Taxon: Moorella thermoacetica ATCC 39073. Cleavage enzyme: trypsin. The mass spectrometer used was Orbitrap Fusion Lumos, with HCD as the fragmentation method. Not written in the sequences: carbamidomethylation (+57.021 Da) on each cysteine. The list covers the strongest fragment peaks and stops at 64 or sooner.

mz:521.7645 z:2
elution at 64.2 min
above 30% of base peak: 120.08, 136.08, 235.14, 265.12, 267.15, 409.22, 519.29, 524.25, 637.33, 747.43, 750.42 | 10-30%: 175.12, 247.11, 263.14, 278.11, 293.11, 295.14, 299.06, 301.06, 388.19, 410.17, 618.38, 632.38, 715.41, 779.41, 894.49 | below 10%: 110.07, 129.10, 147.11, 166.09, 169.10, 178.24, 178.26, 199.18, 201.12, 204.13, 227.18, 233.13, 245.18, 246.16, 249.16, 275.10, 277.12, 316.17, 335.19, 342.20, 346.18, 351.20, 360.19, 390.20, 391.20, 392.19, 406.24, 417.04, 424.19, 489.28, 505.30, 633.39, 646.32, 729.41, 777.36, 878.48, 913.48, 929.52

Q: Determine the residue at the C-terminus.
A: Arginine, written R.

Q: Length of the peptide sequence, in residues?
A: 8 residues long.

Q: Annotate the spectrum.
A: 136.08 [imm. Y], 175.12 [y1], 199.18 [internal LL-28], 227.18 [internal LL], 246.16 [y2], 265.12 [a2], 275.10 [b2-18], 293.11 [b2], 342.20 [internal LLD], 388.19 [b3-18], 392.19 [y3-17], 409.22 [y3], 524.25 [y4], 637.33 [y5], 750.42 [y6], 913.48 [y7]

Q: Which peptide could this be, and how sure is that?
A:
  EYLLDYAR - secure, 99%

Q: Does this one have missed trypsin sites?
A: Missed cleavages: none.

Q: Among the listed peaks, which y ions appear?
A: y1, y2, y3, y4, y5, y6 and y7.

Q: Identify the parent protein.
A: Iron-only hydrogenase maturation protein HydG (Moth_1734, Q2RHQ4), residues 417 to 424 (not unique: other genes encoding it, 3).